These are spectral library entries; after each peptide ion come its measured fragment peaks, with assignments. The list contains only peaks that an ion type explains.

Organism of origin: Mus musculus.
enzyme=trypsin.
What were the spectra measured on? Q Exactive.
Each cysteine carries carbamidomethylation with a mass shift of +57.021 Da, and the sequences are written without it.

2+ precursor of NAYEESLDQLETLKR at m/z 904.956
101.071|2 imm Q
102.055|5 imm E
136.076|100 imm Y
158.092|52 a2
169.061|2 b2-NH3
173.129|3 SL-CO internal
175.119|34 y1
186.087|50 b2
201.124|3 SL internal
207.113|8 AY-CO internal
231.098|2 ET internal
235.107|7 AY internal
241.082|3 EE-H2O internal
244.093|5 DQ internal
259.093|5 EE internal
265.118|15 YE-CO internal
286.187|4 y2-NH3
293.113|24 YE internal
303.214|7 y2
316.150|2 SLD internal
321.155|2 a3
331.141|7 b3-H2O
332.124|10 b3-NH3
349.151|36 b3
357.177|3 LDQ internal
364.150|3 AYE internal
416.298|8 y3
422.156|9 YEE internal
445.193|2 ESLD internal
478.193|6 b4
509.190|2 YEES internal
517.346|17 y4
646.389|12 y5
759.472|12 y6
869.518|4 y7-H2O
870.506|8 y7-NH3
887.531|25 y7
985.535|2 y8-NH3
1002.557|29 y8
1115.642|14 y9
1184.660|2 y10-H2O
1185.656|2 y10-NH3
1202.674|27 y10
1313.709|3 y11-H2O
1314.718|4 y11-H2O iso1
1331.718|20 y11
1442.751|4 y12-H2O
1460.761|15 y12
1623.819|5 y13
1624.829|7 y13 iso1
Posterior probability: 0.99